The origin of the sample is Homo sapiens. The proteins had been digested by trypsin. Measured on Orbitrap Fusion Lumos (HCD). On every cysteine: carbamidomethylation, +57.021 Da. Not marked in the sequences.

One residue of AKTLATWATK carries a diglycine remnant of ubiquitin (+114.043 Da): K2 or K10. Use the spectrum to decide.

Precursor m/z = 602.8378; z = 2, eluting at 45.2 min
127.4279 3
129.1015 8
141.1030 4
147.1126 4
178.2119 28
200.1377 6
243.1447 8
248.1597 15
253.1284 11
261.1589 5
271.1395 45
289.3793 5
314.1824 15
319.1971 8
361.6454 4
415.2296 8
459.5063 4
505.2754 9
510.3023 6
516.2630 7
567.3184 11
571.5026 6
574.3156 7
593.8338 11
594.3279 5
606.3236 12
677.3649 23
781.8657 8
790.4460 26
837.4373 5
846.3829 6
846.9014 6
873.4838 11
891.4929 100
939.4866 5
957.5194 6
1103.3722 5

y6 at 677.3649, y7 at 790.4460 and y8 at 891.4929: consistent with K2, not with K10. site: K2 | peptide: AK(gg)TLATWATK.

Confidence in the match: near certain
Ions assigned: 891.4929 = y8, 790.4460 = y7, 677.3649 = y6, 248.1597 = y2, 314.1824 = b2, 606.3236 = y5, 873.4838 = y8-H2O, 567.3184 = y9++, 593.8338 = prec-H2O++, 505.2754 = y4, 129.1015 = y1-H2O, 415.2296 = b3, 319.1971 = y3, 510.3023 = b4-H2O, 957.5194 = b8, 594.3279 = prec-NH3++, 147.1126 = y1